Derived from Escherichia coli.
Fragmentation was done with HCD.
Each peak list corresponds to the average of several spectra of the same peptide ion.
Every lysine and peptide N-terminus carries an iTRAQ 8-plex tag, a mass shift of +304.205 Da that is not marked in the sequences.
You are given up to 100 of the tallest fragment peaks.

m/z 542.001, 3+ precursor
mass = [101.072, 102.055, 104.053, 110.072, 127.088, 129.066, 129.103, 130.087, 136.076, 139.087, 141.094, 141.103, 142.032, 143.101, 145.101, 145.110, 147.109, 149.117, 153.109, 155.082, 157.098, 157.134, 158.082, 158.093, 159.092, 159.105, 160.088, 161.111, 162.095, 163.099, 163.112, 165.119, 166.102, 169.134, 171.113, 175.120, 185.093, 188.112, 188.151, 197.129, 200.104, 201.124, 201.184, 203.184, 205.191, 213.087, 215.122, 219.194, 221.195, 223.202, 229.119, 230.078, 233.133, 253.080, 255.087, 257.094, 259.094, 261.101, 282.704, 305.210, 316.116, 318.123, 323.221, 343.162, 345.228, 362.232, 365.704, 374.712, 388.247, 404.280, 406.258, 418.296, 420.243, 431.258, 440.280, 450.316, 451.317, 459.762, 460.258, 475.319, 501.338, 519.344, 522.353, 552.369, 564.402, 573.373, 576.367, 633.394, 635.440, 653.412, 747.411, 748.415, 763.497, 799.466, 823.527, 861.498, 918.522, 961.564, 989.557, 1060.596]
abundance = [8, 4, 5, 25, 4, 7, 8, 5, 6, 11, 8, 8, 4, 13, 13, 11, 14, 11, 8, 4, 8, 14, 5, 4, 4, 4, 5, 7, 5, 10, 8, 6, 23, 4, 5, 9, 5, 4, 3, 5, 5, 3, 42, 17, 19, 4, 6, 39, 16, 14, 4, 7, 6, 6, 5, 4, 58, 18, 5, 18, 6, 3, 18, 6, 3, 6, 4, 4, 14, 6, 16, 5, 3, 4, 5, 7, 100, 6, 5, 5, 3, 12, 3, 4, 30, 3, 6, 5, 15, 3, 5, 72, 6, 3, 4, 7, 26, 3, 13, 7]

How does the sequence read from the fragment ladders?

The precursor at m/z 542.001 with charge 3+ has a neutral mass of 1622.981 Da.

From a start of water plus a proton (19.018), the y ions read from the C-terminal end:
y1 451.317: +432.299 = K(+304.21)
y2 564.402: +113.085 = L/I
y3 635.440: +71.038 = A
y? 763.497: +128.057 = a gap that may be Q, or A + G (this step gives no order)
Interval from the last y ion to the full peptide (MH+): 860.49 = residues left unassigned

Take a proton (1.007) as the start and read the b series from the N-terminus:
b1 406.258: +405.251 = T with the terminal +304.21
b2 519.344: +113.086 = L/I
b3 576.367: +57.023 = G
b4 633.394: +57.027 = G
b5 748.415: +115.021 = D
b6 861.498: +113.083 = L/I
b7 918.522: +57.024 = G
b8 989.557: +71.035 = A
b9 1060.596: +71.039 = A
Interval from the last b ion to the full peptide (MH+ less H2O): 545.38 = a gap that may be K(+304.21) + L/I (this step gives no order)

For the matched peptide, TLGGDLGAAIK, the calculated mass is 1622.982 Da. The steps do not tell L from I, so the letters chosen there are not shown by the ladders.

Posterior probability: 99%
Annotated peaks: {"451.32": "y1", "564.40": "y2", "282.70": "y2++", "635.44": "y3", "763.50": "y5", "406.26": "b1", "519.34": "b2", "576.37": "b3", "633.39": "b4", "748.42": "b5", "861.50": "b6", "918.52": "b7", "989.56": "b8", "1060.60": "b9", "345.23": "y4-NH3++", "501.34": "b2-H2O", "961.56": "a8", "200.10": "internal GAA", "230.08": "internal GGD", "343.16": "internal LGGD", "305.21": "cleaved tag"}